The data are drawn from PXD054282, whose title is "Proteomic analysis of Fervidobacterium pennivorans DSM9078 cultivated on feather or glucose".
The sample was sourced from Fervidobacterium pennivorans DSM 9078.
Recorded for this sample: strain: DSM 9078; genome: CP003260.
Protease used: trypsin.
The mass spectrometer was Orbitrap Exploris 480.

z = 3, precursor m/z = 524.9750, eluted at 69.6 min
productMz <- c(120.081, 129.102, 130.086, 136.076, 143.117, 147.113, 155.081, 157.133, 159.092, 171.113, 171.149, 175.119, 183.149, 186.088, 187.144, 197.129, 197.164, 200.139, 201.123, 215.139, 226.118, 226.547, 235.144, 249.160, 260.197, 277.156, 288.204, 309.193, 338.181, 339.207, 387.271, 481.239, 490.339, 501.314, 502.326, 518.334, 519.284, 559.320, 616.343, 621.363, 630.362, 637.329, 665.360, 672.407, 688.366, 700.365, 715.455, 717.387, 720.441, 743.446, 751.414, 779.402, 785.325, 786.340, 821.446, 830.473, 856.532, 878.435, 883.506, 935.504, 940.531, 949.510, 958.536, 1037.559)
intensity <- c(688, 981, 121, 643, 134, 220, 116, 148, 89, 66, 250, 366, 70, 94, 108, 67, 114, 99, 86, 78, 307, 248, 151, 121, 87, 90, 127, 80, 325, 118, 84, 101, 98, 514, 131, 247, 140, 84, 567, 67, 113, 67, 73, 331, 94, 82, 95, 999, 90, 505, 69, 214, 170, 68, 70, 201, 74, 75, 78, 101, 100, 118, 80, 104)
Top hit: KIYIPGALTDNVLR
Certainty: 99%
Precursor mass error: -0.2 ppm; Cleavages seen: 10 of 13; Order taken from the database: K1-I4
Assigned peaks: 136.076 Imm-Y, 155.081 int(PG), 175.119 y1, 187.144 int(LT-CO), 197.129 int(LT-H2O), 215.139 int(LT), 226.118 int(PGA), 249.160 int(IY-CO), 277.156 int(IY), 288.204 y2, 387.271 y3, 490.339 a4, 501.314 y4, 518.334 b4, 616.343 y5, 672.407 b6, 700.365 y6-NH3, 715.455 a7, 717.387 y6, 743.446 b7, 830.473 y7, 856.532 b8, 883.506 y8-H2O, 940.531 y9-H2O, 958.536 y9